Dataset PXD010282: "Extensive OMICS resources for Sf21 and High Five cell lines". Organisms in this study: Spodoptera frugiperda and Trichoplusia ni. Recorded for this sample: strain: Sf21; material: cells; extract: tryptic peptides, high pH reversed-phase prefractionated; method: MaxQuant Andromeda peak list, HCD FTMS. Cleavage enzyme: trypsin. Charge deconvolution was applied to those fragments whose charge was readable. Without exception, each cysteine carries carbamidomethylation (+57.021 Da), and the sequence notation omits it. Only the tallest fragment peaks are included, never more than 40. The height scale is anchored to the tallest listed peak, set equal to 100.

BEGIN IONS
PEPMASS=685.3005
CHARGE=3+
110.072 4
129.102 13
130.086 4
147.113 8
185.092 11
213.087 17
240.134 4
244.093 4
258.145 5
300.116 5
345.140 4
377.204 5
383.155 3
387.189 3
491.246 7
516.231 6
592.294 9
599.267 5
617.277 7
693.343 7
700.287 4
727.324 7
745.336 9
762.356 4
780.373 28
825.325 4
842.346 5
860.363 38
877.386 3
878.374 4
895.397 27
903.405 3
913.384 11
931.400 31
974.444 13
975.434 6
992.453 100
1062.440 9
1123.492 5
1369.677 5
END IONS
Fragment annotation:
147.113  y1
377.204  y3
491.246  y4
592.294  y5
693.343  y6
780.373  y7
895.397  y8
992.453  y9
1123.492  y10
258.145  b2
387.189  b3
516.231  b4
617.277  b5
745.336  b6
860.363  b7
931.400  b8
1062.440  b9
129.102  y1-18
130.086  y1-17
762.356  y7-18
877.386  y8-18
878.374  y8-17
974.444  y9-18
975.434  y9-17
240.134  b2-18
185.092  b3-18(2+)
599.267  b5-18
727.324  b6-18
842.346  b7-18
913.384  b8-18
903.405  a8
213.087  int PD
244.093  int QD
345.140  int TQD
Potential peptides:
#1 KEEETQDAMPDSTTNTEK (0.99)
Elemental formula: C81H132N22O38S; Calculated monoisotopic mass: 2052.8794 Da; Error: +0.2 ppm; Explained intensity: 94%; Observed mass: 2052.880 Da